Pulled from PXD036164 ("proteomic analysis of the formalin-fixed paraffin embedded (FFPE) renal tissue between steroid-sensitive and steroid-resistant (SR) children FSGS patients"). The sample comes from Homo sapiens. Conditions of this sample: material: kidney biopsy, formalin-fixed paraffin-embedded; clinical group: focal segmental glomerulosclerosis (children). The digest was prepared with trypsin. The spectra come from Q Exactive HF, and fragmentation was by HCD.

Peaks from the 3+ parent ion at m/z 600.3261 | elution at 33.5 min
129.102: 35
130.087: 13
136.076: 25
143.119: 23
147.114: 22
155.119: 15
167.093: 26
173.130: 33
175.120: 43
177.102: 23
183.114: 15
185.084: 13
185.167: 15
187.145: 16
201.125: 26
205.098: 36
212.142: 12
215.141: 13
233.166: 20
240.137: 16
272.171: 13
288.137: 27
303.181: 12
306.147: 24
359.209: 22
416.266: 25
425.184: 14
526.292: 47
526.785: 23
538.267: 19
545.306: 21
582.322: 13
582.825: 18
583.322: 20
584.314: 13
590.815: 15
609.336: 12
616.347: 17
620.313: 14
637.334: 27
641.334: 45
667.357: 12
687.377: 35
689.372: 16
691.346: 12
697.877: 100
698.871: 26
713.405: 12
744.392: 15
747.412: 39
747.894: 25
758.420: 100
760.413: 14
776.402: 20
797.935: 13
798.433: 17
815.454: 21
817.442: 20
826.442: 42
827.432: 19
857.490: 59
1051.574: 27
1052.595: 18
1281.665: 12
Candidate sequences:
1) FGTVLTEH[Carbamidomethyl]VAAAELGAR (probable, 90%)
Mods: carbamidomethylation on H8; Chemical formula: C79H127N23O25; Cleavages seen: 15 of 16; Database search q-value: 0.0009
Peaks accounted for: int TV-CO at 173.130; y1 at 175.120; a2 at 177.102; int TV-H2O at 183.114; int LT-CO at 187.145; int TV at 201.125; b2 at 205.098; int LT at 215.141; b3-H2O at 288.137; y3 at 303.181; b3 at 306.147; y4 at 416.266; y10++ at 526.292; int LTEH[Carbamidomethyl] at 538.267; y5 at 545.306; y11++ at 590.815; y6 at 616.347; y12++ at 641.334; y7 at 687.377; y13-NH3++ at 689.372; y13++ at 697.877; y14++ at 747.412; y8 at 758.420; y15++ at 797.935; y15++ 13C at 798.433; y16-H2O++ at 817.442; y16++ at 826.442; y9 at 857.490; y10 at 1051.574; y12 at 1281.665